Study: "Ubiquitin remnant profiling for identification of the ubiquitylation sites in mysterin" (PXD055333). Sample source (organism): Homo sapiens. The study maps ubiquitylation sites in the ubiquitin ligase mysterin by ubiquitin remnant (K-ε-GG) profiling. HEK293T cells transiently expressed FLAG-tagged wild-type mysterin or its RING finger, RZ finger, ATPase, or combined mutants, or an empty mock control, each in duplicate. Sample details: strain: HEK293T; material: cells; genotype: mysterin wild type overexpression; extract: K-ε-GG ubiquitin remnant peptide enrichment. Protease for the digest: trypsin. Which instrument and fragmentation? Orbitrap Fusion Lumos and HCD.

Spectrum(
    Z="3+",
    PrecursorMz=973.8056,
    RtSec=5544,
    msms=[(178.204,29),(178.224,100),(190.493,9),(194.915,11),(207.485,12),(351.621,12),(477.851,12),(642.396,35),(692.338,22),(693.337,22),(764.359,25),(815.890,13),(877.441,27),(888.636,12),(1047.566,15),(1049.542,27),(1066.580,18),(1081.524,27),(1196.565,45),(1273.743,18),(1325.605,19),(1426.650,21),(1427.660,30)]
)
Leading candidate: DTYGVRPLFK(gg)AMTEDGFLAVC(cam)SEAK
Posterior probability: 0.90
Chemical formula: C128H199N33O41S2
Protein match: Asparagine synthetase [glutamine-hydrolyzing] (ASNS, P08243)
Residues: 138-162
Precursor neutral mass: 2918.395 Da
Peak labels: 692.338 is b6, 764.359 is y7, 877.441 is y8, 1049.542 is b9, 1081.524 is y10, 1196.565 is y11, 1325.605 is y12, 1426.650 is y13, 1427.660 is y13 isotope